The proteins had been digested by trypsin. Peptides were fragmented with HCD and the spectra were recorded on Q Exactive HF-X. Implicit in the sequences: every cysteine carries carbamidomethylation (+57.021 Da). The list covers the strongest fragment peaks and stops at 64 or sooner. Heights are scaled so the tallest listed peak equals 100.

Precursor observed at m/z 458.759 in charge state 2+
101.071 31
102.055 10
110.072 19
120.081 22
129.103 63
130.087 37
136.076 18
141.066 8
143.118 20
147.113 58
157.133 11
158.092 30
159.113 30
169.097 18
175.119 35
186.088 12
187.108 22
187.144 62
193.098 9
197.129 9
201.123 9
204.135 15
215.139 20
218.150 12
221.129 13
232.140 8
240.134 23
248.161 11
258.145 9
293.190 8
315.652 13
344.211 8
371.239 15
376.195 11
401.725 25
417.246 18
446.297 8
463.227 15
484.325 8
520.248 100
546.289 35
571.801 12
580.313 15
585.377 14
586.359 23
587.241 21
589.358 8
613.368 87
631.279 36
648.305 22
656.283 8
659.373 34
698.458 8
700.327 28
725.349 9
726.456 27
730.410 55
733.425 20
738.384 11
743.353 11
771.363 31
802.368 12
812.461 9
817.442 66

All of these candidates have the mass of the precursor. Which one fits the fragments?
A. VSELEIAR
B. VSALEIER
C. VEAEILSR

Answer: B
Number of matched b and y ions: 4 for A, 8 for B and 2 for C.

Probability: 99%
Fragment annotation:
817.442	y7+
730.410	y6+
546.289	y4+
175.119	y1+
659.373	y5+
159.113	a2+
158.092	y1-NH3+
240.134	b3-H2O+
187.108	b2+
417.246	y3+
169.097	b2-H2O+
102.055	imm. E
258.145	b3+
Probable co-eluting peptide: TIRLELQGSNSR/3 at m/z 458.59, with b2+ 215.139, b3+ 371.239, y3+ 376.195, y4+ 463.227, b4+ 484.325, y5+ 520.248, b5+ 613.368, y6+ 648.305, b6+ 726.456